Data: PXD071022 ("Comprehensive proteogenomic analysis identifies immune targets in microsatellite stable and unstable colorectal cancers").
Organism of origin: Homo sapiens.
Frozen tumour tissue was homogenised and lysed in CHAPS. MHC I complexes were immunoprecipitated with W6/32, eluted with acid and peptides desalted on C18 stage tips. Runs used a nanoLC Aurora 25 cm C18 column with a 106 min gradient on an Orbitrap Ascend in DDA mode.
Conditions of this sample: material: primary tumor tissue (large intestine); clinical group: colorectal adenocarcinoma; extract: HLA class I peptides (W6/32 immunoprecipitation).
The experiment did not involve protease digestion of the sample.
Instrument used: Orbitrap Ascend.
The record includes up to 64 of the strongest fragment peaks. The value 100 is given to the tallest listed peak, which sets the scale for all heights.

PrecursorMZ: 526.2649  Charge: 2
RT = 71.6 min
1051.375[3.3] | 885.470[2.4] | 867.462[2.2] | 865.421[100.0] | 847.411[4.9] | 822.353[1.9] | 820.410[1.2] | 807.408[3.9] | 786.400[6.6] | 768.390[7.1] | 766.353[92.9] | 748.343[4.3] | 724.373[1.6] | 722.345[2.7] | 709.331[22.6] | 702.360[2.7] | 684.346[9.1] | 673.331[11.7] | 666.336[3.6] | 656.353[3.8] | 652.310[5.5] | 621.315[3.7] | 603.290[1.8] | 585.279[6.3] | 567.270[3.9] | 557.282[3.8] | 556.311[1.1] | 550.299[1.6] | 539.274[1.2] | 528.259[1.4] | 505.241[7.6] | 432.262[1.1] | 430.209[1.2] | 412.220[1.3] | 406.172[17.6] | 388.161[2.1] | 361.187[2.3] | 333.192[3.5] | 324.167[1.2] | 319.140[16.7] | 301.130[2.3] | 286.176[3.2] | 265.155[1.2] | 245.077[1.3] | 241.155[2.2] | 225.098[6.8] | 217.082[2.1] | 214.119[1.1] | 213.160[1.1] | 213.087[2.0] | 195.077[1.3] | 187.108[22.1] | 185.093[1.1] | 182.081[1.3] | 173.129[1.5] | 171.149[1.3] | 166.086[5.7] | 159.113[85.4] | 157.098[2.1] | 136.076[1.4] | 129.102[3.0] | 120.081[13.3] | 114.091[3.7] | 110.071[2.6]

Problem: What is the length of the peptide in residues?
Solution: It contains 10 residues.

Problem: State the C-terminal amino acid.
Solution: Y, that is, tyrosine.

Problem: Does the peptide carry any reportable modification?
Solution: None to report.

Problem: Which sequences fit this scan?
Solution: SVVGGFVSHY
Conf.: 99%

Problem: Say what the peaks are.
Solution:
mz,ion
110.071,immonium H
120.081,immonium F
129.102,int VG-CO
136.076,immonium Y
157.098,int VG
159.113,a2
182.081,y1
187.108,b2
214.119,int VGG
225.098,int SH
286.176,b3
301.130,y2-H2O
319.140,y2
324.167,int VSH
361.187,int VGGF
388.161,y3-H2O
406.172,y3
505.241,y4
652.310,y5
709.331,y6
748.343,y7-H2O
766.353,y7
847.411,y8-H2O
865.421,y8

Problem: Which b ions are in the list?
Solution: b2 and b3.

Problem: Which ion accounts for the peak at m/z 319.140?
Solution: m/z 319.140 represents y2, namely the last 2 residues (HY), charge 1+.

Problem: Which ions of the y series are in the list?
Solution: y1, y2, y3, y4, y5, y6, y7 and y8.

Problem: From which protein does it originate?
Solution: Unconventional myosin-VI (MYO6, Q9UM54), residues 219 to 228.